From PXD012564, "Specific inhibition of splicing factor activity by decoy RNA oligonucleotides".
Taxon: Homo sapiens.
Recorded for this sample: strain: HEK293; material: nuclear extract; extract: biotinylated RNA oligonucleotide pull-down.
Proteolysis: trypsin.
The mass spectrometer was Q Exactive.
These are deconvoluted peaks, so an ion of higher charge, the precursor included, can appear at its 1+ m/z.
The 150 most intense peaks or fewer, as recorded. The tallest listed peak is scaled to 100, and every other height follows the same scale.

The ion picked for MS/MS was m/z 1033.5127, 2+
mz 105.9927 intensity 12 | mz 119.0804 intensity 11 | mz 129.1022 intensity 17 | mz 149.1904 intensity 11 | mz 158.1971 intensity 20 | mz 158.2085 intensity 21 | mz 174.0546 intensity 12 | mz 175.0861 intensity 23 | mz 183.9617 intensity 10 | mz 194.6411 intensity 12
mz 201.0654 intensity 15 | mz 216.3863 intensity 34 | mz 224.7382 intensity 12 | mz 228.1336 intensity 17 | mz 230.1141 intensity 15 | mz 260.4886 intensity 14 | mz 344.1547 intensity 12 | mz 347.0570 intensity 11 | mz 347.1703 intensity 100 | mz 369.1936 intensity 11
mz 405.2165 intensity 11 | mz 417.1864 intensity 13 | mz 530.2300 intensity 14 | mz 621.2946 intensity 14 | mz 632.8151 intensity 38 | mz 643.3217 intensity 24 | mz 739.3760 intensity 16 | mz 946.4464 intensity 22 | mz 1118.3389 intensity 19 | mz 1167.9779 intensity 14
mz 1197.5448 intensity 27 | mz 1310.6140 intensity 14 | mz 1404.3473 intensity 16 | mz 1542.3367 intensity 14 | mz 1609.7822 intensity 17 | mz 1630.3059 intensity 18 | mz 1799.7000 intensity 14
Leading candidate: INTQWLLTSGTTEANAW(+31.99)K
Match confidence: 35%
Alternative assignments: anything else (prob. 65%)
Measured neutral mass: 2065.011 Da
Peaks accounted for: y1-H2O = 129.1022, b2 = 228.1336, y2-H2O = 347.1703, y5 = 621.2946, b5 = 643.3217, b6-NH3 = 739.3760, y11 = 1197.5448, y12 = 1310.6140, y14 = 1609.7822